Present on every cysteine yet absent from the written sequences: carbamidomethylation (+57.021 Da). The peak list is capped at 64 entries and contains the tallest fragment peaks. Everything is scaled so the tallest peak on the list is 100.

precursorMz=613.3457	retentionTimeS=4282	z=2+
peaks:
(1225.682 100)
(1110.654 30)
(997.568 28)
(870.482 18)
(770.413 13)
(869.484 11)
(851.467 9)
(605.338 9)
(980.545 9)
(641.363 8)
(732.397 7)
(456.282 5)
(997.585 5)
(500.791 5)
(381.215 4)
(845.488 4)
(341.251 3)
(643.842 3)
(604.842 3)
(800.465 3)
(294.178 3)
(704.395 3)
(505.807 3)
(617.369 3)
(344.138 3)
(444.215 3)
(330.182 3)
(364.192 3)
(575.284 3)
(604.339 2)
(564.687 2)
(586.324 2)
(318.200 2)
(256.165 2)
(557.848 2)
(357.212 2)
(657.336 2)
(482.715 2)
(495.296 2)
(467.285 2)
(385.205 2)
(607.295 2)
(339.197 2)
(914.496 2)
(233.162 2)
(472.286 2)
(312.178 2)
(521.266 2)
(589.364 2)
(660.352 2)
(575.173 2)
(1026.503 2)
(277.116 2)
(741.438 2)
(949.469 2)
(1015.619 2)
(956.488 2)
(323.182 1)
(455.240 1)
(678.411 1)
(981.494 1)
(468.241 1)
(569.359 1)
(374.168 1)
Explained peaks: 294.178 y2 +FK, 381.215 y3 +S, 641.363 y5 +FI, 770.413 y6 +E, 869.484 y7 +V, 997.568 y8 +K, 1110.654 y9 +I, 357.212 b3 +DIK, 456.282 b4 +V, 732.397 b6 +EF, 845.488 b7 +I, 364.192 y3-NH3, 312.178 y5-H2O++, 851.467 y7-H2O, 980.545 y8-NH3, 339.197 b3-H2O, 914.496 b8-H2O, 704.395 a6, 604.339 precursor-H2O++, 604.842 precursor-NH3++, 1225.682 precursor
Putative peptide: DIKVEFISFK
Est. probability: 0.99
Matched intensity: 68%; Neutral mass: 1224.677 Da

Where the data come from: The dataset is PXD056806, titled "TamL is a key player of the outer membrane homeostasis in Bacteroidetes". Sample source (organism): Flavobacterium johnsoniae. The sample: medium: CYE medium. Peptides were generated by digestion with trypsin. Instrument: timsTOF Pro.